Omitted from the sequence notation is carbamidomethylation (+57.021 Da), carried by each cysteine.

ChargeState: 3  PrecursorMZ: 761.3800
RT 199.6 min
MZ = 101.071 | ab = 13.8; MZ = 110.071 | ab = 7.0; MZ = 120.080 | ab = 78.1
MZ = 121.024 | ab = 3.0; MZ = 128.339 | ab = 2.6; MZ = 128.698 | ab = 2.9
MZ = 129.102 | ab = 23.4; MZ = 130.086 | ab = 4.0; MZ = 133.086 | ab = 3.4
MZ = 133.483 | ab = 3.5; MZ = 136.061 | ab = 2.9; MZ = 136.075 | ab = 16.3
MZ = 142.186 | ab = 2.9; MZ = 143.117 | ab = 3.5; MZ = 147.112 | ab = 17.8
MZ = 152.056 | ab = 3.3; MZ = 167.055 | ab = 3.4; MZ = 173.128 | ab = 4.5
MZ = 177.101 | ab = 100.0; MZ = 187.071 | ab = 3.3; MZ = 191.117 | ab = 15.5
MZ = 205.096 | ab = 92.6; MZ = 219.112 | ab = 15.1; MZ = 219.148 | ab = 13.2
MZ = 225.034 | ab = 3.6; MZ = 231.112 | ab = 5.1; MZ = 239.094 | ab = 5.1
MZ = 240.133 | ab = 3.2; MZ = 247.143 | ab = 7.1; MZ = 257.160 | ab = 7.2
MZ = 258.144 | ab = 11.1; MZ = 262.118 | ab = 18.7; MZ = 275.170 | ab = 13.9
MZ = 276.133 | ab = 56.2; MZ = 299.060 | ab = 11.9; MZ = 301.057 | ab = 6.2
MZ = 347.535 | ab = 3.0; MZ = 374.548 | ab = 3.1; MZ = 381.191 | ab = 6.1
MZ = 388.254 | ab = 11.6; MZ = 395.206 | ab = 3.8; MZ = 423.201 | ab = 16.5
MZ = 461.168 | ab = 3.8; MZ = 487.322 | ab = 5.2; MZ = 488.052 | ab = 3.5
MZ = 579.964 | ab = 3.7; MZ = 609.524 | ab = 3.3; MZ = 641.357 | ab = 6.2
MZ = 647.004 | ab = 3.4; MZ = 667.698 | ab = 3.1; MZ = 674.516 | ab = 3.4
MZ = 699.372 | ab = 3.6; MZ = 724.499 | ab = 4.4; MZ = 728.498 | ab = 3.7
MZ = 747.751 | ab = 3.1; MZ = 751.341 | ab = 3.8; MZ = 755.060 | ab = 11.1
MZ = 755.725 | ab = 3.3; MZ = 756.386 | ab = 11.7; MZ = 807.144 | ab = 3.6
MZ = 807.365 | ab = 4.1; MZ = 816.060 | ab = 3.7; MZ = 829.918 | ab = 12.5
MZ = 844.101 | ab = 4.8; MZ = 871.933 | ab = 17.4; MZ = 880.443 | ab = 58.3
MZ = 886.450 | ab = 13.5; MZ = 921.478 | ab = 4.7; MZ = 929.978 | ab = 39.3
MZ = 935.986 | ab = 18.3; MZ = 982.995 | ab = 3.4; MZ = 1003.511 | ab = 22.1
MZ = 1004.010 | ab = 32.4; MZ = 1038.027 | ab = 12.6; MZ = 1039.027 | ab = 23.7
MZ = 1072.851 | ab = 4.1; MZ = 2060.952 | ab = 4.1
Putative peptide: GFAFVTFDDHDSVDKIVIQK picked at isotope +1
Estimated probability: 90%
Calculated monoisotopic mass: 2280.1426 Da; Intensity explained: 75%; Observed mass: 2281.118 Da (M+1 peak); Order not fixed by the main ion series: G1-F2, H10-D14, K15-I16
Peak identities: Imm-Q 101.071, Imm-H 110.071, Imm-F 120.080, y1-H2O 129.102, y1-NH3 130.086, y1 147.112, a2 177.101, internal FA-CO 191.117, b2 205.096, internal FA 219.112, internal FV-CO 219.148, internal FV 247.143, y2-H2O 257.160, y2-NH3 258.144, y2 275.170, b3 276.133, y3 388.254, a4 395.206, b4 423.201, y4 487.322, y11++ 641.357, y6 728.498, y13++ 756.386, y14++ 829.918, y15-NH3++ 871.933, y15++ 880.443, y16++ 929.978, y17++ 1003.511, y17++ iso1 1004.010, y18++ 1039.027

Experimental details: The biological material was derived from Homo sapiens. The proteins were cleaved with trypsin. Fragmentation was carried out by HCD.